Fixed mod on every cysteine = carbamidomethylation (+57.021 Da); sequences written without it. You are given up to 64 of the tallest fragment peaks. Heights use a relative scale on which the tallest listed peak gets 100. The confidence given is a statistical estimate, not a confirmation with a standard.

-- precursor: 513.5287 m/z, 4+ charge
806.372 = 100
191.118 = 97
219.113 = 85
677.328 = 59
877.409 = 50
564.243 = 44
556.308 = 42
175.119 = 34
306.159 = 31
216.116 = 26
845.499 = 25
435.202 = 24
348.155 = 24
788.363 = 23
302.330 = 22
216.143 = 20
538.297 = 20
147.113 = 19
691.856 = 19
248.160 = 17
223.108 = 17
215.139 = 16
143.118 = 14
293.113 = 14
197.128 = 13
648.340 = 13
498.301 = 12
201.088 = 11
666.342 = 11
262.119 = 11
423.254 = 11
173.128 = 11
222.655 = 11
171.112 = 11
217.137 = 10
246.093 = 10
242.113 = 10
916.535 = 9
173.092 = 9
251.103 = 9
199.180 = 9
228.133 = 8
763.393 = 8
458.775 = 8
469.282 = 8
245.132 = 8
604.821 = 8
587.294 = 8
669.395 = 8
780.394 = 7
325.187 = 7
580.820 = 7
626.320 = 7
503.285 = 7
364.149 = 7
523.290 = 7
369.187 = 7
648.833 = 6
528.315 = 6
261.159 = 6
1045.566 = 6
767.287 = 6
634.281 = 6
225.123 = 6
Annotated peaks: 147.113 is y1, 248.160 is y2, 498.301 is y4, 845.499 is y7, 423.254 is y7^2, 916.535 is y8, 458.775 is y8^2, 1045.566 is y9, 523.290 is y9^2, 604.821 is y10^2, 648.340 is y11^2, 691.856 is y12^2, 469.282 is b5, 556.308 is b6, 669.395 is b7, 538.297 is b6-H2O, 528.315 is a6
Possible sequences:
1. KVSPGSISSYEAPHIHITK, 99%
Molecular formula: C92H147N25O28
Monoisotopic mass: 2050.0847 Da
Precursor mass error: +0.5 ppm
Explained intensity: 20%
Bond coverage: 11 of 18
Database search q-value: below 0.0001
Measured neutral mass: 2050.086 Da
Residues whose order the peaks leave open: K1-G5, P13-I15, H16-I17
Looks chimeric with: FAELEEMR, charge 2, m/z 512.74; its peaks: 175.119 is y1, 219.113 is b2, 306.159 is y2, 348.155 is b3, 435.202 is y3, 564.243 is y4, 677.328 is y5, 806.372 is y6, 877.409 is y7

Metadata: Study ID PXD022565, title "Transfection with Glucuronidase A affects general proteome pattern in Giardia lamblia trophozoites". The origin of the sample is Giardia duodenalis assemblage B. Sample details: strain: WBC6; material: trophozoites; genotype: wild type (untransfected); medium: modified TYI-S-33. The proteins underwent trypsin digestion. Instrument and fragmentation method: Q Exactive HF, HCD.